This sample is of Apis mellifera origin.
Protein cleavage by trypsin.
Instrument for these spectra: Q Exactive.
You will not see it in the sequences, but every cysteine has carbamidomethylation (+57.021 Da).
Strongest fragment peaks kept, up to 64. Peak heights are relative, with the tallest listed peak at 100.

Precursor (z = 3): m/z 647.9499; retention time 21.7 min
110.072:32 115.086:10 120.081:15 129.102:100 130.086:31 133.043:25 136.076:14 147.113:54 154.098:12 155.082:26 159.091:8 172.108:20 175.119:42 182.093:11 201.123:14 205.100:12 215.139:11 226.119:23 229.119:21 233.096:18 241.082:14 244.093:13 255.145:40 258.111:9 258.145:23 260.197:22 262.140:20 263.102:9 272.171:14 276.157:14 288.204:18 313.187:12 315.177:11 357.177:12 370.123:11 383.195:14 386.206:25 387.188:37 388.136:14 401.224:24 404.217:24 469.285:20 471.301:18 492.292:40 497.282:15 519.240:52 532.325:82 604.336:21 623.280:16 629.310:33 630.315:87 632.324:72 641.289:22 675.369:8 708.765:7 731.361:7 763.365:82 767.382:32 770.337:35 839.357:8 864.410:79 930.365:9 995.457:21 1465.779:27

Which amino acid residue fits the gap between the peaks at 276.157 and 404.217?
The two peaks differ by 128.060; this matches glutamine (Q), residue mass 128.059.

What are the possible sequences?
QASNKEECMTMLDQEK
Confidence: almost certain
Other candidates: none in contention

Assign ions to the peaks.
129.102	y1-H2O
763.365	y6
864.410	y7
632.324	y5
147.113	y1
519.240	y4
387.188	y3-NH3
770.337	b7-NH3
130.086	y1-NH3
133.043	imm(C(cam))
386.206	y3-H2O
404.217	y3
258.145	y2-H2O
641.289	b6-NH3
995.457	y8
172.108	a2
276.157	y2
357.177	internal LDQ
182.093	b2-H2O
930.365	b8-NH3

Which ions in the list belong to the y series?
y1, y2, y3, y4, y5, y6, y7 and y8.

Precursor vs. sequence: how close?
The calculated value is m/z 647.9499, and the resulting error is 0.0 ppm.

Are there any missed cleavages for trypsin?
It contains 1, located after K5.

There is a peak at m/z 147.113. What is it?
m/z 147.113 is assigned as y1, that is, the last residue (K), charge 1+.